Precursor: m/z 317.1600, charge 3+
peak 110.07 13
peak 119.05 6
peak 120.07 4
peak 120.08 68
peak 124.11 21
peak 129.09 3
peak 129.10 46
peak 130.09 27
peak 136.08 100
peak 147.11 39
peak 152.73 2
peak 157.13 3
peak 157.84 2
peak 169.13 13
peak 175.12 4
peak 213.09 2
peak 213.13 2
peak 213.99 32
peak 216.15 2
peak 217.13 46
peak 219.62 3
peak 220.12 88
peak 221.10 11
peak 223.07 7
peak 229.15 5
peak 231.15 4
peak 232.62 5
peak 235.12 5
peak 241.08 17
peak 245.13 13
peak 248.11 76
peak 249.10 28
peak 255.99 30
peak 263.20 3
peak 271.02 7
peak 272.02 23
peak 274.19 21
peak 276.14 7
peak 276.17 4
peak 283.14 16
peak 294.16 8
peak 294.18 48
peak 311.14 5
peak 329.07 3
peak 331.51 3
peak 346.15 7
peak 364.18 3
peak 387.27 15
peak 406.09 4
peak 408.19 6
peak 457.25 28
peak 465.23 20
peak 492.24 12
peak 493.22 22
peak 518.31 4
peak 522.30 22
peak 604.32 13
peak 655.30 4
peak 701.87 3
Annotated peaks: 110.07 = Imm-H | 120.08 = Imm-F | 129.10 = y1-H2O | 130.09 = y1-NH3 | 136.08 = Imm-Y | 147.11 = y1 | 221.10 = a2 | 249.10 = b2 | 276.17 = y2-H2O | 294.18 = y2 | 346.15 = b3 | 408.19 = PFY internal | 457.25 = y3 | 465.23 = a4 | 493.22 = b4 | 604.32 = y4
Hits:
1) [-17.0265]-QHPFYFK (90%)
Mods: cyclisation to pyroglutamate on the N-terminus
Molecular formula: C49H60N10O10
Monoisotopic mass: 948.4494 Da
Organism: Homo sapiens

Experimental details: Species of origin: Homo sapiens. Protein digestion was performed with trypsin. The data were collected using HCD fragmentation.